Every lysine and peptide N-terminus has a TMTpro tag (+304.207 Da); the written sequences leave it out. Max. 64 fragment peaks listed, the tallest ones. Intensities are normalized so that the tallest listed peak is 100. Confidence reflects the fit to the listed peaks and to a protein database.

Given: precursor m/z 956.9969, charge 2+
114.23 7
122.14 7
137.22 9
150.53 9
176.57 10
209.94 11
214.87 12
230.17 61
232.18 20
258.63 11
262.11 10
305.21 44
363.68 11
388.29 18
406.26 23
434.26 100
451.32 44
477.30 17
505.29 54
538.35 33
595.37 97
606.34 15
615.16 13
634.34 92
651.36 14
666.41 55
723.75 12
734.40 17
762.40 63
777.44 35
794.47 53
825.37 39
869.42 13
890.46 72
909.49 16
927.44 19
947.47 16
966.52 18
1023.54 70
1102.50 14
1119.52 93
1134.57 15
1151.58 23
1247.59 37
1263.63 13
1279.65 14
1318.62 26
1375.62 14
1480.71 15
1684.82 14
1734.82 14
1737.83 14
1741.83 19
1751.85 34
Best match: EAEQQGGDQAGSK (very strong, 99%)
Modified residues: only the fixed ones | Formula: C66[13C]14H131N19[15N]4O30 | Calculated monoisotopic mass: 1911.9783 Da | Precursor mass error: +0.5 ppm | Explained intensity: 71% | Bonds covered: 12 of 12 | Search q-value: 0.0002 | Protein's organism: Mus musculus
Fragment assignments:
305.21: tag ion
406.26: a1
434.26: b1
451.32: y1
477.30: a2
505.29: b2
538.35: y2
595.37: y3
606.34: a3
634.34: b3
666.41: y4
734.40: a4
762.40: b4
777.44: y5-NH3
794.47: y5
890.46: b5
909.49: y6
947.47: b6
966.52: y7
1023.54: y8
1102.50: b8-NH3
1119.52: b8
1134.57: y9-NH3
1247.59: b9
1279.65: y10
1318.62: b10

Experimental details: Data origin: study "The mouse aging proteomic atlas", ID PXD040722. The sample was obtained from Mus musculus. The sample: strain: C57BL/6J; genotype: wild type; mixed in run: ages 6, 15, 24 and 30 months. Proteins were digested with trypsin. Source instrument: Orbitrap Fusion Lumos.